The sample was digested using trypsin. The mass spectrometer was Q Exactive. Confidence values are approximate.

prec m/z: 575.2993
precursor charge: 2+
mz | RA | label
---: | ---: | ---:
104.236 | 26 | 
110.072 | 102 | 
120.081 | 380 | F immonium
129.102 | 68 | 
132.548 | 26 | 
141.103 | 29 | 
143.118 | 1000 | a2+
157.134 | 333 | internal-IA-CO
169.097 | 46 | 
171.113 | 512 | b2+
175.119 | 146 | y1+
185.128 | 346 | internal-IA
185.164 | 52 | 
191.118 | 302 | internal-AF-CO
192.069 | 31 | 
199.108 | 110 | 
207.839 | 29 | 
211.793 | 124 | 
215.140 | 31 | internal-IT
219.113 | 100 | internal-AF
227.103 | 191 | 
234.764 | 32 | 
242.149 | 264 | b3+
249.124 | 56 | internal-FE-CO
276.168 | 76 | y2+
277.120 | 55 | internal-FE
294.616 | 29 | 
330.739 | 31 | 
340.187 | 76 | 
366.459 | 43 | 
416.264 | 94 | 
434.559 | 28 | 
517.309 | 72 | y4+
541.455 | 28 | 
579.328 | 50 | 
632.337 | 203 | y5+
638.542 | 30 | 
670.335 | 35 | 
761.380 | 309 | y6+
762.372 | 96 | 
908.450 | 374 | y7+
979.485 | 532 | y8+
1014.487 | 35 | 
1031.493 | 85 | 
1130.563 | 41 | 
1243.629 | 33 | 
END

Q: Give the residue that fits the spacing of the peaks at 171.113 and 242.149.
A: Gap: 71.036 | Match: alanine (A) | Residue mass: 71.037

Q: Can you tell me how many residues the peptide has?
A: The peptide has 10 residues.

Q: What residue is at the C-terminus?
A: Arginine (R).

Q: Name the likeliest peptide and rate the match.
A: GIAFEDQITR
Confidence: 99%